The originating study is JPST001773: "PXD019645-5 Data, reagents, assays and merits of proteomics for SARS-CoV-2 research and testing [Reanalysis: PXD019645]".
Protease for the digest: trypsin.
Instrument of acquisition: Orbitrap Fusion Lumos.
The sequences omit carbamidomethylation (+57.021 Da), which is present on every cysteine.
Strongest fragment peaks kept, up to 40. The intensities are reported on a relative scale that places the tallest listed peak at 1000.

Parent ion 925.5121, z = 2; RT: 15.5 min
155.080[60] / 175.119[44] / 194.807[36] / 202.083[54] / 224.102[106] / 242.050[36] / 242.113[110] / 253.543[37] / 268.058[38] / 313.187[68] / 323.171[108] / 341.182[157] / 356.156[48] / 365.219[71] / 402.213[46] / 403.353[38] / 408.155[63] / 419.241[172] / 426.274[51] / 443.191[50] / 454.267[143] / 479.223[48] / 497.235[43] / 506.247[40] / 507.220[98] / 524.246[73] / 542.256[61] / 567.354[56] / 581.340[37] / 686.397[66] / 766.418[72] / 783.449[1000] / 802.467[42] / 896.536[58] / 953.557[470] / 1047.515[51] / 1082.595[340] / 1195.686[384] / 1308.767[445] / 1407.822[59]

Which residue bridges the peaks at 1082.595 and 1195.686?
The gap amounts to 113.091; the matching residue is leucine or isoleucine (L/I) at residue mass 113.084.

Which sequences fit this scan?
SNPGSVIIEGLPPGIPFR - high

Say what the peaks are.
175.119	y1
419.241	y3
686.397	y6
783.449	y7
896.536	y8
953.557	y9
1082.595	y10
1195.686	y11
1308.767	y12
1407.822	y13
202.083	b2
356.156	b4
443.191	b5
542.256	b6
402.213	y3-NH3
766.418	y7-NH3
524.246	b6-H2O
155.080	internal-PG
224.102	internal-PGS-H2O
242.113	internal-PGS
341.182	internal-PGSV
365.219	internal-GLPP
454.267	internal-PGSVI
567.354	internal-PGSVII

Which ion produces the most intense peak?
m/z 783.449 corresponds to y7, i.e. the last 7 residues (PPGIPFR), charge 1+.